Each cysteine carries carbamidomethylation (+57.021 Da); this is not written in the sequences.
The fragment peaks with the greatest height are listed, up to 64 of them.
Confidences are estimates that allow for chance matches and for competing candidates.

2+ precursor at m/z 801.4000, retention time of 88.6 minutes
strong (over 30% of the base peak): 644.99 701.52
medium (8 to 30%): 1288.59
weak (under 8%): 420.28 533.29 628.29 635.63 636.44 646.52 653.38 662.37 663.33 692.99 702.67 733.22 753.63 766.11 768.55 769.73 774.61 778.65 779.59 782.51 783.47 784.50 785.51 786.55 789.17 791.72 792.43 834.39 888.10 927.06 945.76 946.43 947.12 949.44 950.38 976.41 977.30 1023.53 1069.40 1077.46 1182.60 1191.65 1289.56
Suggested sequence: SLLPNQDTAELMNR
P(correct): 0.99
Competing matches: -
Modifications: none; Share of listed intensity explained: 75%; Cleavages seen: 6 of 13; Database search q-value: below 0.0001; Measured neutral mass: 1600.785 Da; Residues whose order the peaks leave open: S1-L2, P4-Q6, D7-A9, M12-R14
Peaks accounted for: y3 at 420.28, y4 at 533.29, b6-NH3 at 636.44, y11^2 at 644.99, y5 at 662.37, y5 M+1 at 663.33, y12^2 at 701.52, p-H2O^2 at 792.43, y8 at 949.44, y8 M+1 at 950.38, y11 at 1288.59, y11 M+1 at 1289.56

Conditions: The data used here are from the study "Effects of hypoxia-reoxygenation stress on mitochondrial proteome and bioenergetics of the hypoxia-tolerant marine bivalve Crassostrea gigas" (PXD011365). The analysed material came from Magallana gigas. Conditions of this sample: material: gill mitochondria; extract: phosphoprotein-enriched mitochondrial proteins. Cleaved with trypsin. Fragmentation | CID. Fragment masses are of low resolution, good to about 0.5 m/z.